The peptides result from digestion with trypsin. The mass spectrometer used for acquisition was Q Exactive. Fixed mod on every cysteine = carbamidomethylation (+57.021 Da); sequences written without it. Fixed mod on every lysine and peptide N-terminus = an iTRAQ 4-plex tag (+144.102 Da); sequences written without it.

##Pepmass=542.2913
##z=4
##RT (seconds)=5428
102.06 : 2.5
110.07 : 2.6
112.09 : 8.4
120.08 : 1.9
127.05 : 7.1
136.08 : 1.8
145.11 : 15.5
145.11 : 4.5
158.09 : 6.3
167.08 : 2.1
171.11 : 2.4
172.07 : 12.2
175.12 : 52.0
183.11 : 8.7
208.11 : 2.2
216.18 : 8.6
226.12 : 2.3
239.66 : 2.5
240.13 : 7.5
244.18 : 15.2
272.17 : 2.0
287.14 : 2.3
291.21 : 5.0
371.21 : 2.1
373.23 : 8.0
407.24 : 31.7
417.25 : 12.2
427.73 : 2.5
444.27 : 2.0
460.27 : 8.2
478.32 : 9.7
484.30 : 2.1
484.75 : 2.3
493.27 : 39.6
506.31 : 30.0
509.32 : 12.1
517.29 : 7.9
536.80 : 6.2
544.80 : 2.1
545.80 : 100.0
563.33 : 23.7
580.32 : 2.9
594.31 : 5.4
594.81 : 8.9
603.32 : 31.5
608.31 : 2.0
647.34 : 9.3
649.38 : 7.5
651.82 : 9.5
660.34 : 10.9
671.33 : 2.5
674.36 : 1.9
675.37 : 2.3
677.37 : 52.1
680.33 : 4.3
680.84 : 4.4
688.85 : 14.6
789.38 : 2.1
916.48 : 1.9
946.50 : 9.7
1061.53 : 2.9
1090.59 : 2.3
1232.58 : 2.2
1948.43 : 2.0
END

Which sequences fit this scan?
1. VYVGNLGNN(deam)GNKTELER | 99%

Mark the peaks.
mz,ion
545.80,y8²⁺
677.37,b5
175.12,y1
407.24,b2
603.32,y9²⁺
506.31,b3
563.33,b4
145.11,intact tag
244.18,b1
688.85,y11²⁺
172.07,int(GN)
417.25,y3
660.34,y10²⁺
478.32,a3
651.82,y10-NH3²⁺
647.34,y5
594.81,y9-NH3²⁺
216.18,a1
112.09,R-NH3 immonium
460.27,y6²⁺
517.29,y7²⁺
649.38,a5
158.09,y1-NH3
536.80,y8-H2O²⁺
594.31,y9-H2O²⁺
680.84,y11-NH3²⁺ 13C
680.33,y11-NH3²⁺
102.06,E immonium
171.11,int(LG)
287.14,y2-NH3
1090.59,y8
444.27,int(GNK)
136.08,Y immonium

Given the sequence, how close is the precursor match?
The theoretical m/z is 542.2903, which gives an error of +1.9 ppm.

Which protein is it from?
Serine/arginine-rich splicing factor 3 (Srsf3, P84104), residues 12 to 28.